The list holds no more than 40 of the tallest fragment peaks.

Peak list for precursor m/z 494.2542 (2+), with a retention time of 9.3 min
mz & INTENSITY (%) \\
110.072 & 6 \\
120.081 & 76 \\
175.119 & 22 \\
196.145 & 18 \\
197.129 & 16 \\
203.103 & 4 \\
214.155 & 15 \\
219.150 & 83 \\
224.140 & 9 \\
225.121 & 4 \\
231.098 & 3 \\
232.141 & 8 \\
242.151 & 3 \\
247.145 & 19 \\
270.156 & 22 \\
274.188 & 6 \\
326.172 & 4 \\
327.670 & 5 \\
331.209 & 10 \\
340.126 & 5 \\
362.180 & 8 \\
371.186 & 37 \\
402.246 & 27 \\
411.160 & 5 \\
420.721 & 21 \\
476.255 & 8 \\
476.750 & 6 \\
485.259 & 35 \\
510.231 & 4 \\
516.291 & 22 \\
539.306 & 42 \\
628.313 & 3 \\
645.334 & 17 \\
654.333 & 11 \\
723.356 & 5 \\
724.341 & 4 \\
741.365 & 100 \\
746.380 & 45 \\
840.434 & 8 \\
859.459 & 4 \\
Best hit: FVSDHAVGR
Est. probability: 0.99
Modified residues: none | Theoretical neutral mass: 986.4934 Da | Explained intensity: 70% | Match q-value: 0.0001 | Order not shown by the fragments: none
Peak labels: 110.072 (imm(H)) | 120.081 (imm(F)) | 175.119 (y1) | 219.150 (a2) | 232.141 (y2) | 247.145 (b2) | 270.156 (y5(2+)) | 327.670 (y6(2+)) | 331.209 (y3) | 340.126 (int SDH) | 362.180 (y7-H2O(2+)) | 371.186 (y7(2+)) | 402.246 (y4) | 411.160 (int SDHA) | 420.721 (y8(2+)) | 539.306 (y5) | 654.333 (y6) | 723.356 (y7-H2O) | 724.341 (y7-NH3) | 741.365 (y7) | 840.434 (y8)
Likely interfering peptide: QLTENQVR, 2+, precursor 494.26. Ions: 242.151 (b2) | 274.188 (y2) | 516.291 (y4) | 645.334 (y5) | 746.380 (y6) | 859.459 (y7)

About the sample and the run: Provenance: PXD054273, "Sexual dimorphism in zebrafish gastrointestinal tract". Sample species: Danio rerio. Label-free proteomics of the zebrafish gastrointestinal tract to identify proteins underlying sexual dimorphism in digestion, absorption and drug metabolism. Conditions of this sample: material: gastrointestinal tract. The digestion used trypsin. Spectra from Q Exactive HF, fragmentation method HCD.